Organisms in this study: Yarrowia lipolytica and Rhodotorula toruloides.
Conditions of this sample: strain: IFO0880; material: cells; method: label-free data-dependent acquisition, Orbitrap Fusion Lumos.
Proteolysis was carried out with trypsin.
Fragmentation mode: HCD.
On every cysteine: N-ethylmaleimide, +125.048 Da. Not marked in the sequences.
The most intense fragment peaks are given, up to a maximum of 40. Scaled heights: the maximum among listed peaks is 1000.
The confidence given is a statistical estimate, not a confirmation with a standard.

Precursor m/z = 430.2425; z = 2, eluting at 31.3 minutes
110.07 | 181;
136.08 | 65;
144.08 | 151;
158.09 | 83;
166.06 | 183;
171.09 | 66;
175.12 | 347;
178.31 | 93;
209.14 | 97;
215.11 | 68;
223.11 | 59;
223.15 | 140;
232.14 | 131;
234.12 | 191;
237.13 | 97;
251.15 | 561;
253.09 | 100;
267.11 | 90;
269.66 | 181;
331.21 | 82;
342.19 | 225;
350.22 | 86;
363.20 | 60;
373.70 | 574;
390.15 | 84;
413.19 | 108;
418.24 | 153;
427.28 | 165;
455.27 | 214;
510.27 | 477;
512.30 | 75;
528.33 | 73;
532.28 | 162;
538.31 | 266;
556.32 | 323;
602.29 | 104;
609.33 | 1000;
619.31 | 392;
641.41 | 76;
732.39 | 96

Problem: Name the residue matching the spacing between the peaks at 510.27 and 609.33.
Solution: The gap comes to 99.06. The residue that fits is valine (V), residue mass 99.07.

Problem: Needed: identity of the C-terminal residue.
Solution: R = arginine.

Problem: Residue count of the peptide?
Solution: It has 7 residues.

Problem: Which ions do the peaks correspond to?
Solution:
y1 +R: 175.12
y3 +ST: 363.20
y4 +F: 510.27
y5 +V: 609.33
y6^2 +H: 373.70
b2 +LH: 251.15
b3 +V: 350.22
y1-NH3: 158.09
a2: 223.15
internal HV-CO: 209.14
internal HV: 237.13
imm. H: 110.07

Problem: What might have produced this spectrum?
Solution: LHVFSTR (confidence 98%)
Likely interfering peptide: RANITISNSVGR (3+, m/z 429.91): y2 232.14, y3 331.21, b3 342.19, y4 418.24, b4 455.27, y5 532.28, b5 556.32, y6 619.31, y7 732.39